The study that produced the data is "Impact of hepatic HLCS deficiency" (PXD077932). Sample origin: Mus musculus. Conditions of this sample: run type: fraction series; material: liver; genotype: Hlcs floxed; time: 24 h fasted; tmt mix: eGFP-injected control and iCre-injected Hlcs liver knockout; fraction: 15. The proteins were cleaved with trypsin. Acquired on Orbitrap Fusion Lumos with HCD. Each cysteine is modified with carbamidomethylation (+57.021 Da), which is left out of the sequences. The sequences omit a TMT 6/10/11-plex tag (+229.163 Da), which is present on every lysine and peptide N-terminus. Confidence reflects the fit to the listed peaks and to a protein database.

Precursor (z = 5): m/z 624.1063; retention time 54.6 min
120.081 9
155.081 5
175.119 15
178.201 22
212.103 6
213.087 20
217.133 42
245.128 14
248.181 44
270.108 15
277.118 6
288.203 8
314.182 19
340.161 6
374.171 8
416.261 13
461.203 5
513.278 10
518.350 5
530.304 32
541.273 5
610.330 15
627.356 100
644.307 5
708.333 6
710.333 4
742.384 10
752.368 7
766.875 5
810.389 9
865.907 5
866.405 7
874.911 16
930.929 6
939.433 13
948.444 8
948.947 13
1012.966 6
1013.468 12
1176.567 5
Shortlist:
#1 PFESIDQGHVTHNWDEVGPDPNQLR, 90%
PTMs: only the fixed ones | Elemental formula: C134[13C]4H203N38[15N]O44 | Calculated mass: 3115.4951 Da | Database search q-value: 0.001 | Protein: Homogentisate 1,2-dioxygenase (Hgd, O09173) | Position in protein: 72-96 | Protein's organism: Mus musculus | Observed mass: 3115.495 Da
Annotated peaks:
ion	m/z
y(1)	175.119
y(2)	288.203
y(3)	416.261
y(4)	530.304
y(5)	627.356
y(5)++	314.182
y(6)	742.384
y(4)-NH3	513.278
y(5)-NH3	610.330
GP internal	155.081
PN internal	212.103
PD internal	213.087
GPD internal	270.108
FE internal	277.118
PNQ internal	340.161
immonium F	120.081